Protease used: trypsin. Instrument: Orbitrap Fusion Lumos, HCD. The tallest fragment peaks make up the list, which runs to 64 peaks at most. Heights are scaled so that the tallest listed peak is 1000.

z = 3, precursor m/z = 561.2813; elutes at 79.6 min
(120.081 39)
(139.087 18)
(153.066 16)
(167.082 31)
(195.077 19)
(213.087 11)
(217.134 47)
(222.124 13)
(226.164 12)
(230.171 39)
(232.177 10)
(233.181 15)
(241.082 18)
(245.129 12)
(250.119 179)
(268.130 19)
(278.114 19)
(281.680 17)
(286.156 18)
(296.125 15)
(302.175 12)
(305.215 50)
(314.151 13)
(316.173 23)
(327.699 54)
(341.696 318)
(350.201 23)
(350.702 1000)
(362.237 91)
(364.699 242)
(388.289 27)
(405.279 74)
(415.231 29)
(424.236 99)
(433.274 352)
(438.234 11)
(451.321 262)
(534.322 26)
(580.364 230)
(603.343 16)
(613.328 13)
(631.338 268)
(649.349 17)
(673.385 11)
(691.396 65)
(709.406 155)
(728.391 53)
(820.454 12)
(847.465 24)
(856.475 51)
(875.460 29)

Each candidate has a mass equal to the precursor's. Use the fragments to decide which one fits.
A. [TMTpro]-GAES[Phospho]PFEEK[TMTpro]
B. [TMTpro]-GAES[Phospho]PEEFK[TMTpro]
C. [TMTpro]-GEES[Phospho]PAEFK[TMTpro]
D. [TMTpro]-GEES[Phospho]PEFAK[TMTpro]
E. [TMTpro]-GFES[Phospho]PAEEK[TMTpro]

A. Matched ions (b and y): 7 for A, 5 for B, 3 for C, 3 for D and 5 for E.

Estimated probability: 0.99
Peaks accounted for: {"y1": 451.321, "y1++": 226.164, "y2": 580.364, "y3": 709.406, "y4": 856.475, "b1": 362.237, "b2": 433.274, "y2-H2O++": 281.680, "y3-H2O": 691.396, "b4-H3PO4": 631.338, "b5-H3PO4": 728.391, "b6-H3PO4": 875.460, "a2": 405.279, "a3": 534.322, "int PF-CO": 217.134, "int PF": 245.129, "immonium F": 120.081, "whole tag": 305.215}